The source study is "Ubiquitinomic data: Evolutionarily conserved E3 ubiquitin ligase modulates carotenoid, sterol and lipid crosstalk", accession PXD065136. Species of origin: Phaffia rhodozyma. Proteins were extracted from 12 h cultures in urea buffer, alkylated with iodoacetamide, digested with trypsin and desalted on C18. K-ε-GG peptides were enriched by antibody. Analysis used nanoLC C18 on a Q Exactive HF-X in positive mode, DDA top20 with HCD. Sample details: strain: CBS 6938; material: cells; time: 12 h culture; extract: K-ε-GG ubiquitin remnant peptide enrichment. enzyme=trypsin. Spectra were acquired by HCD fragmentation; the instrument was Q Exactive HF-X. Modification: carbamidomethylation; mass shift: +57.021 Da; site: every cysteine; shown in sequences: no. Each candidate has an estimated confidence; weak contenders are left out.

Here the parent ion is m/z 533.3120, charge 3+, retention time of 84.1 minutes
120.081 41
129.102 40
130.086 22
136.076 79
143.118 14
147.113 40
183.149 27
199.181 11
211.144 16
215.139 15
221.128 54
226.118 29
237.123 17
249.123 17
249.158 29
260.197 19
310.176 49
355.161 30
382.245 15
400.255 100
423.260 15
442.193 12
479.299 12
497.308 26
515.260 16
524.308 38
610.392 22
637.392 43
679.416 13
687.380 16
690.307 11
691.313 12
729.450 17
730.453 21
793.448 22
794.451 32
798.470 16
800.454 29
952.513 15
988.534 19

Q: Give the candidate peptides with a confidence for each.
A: {"KGTIPLSTYLTIYK": "99%"}

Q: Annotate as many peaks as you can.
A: 147.113 (y1+) | 310.176 (y2+) | 423.260 (y3+) | 524.308 (y4+) | 637.392 (y5+) | 800.454 (y6+) | 988.534 (y8+) | 400.255 (b4+) | 497.308 (b5+) | 249.158 (b5++) | 610.392 (b6+) | 798.470 (b8+) | 129.102 (y1-H2O+) | 130.086 (y1-NH3+) | 382.245 (b4-H2O+) | 479.299 (b5-H2O+) | 679.416 (b7-H2O+) | 183.149 (IP-CO internal) | 211.144 (IP internal) | 215.139 (TI internal) | 136.076 (Y immonium)

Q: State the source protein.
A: 60s ribosomal protein l21 (A0A0F7SSC6), residues 22 to 35.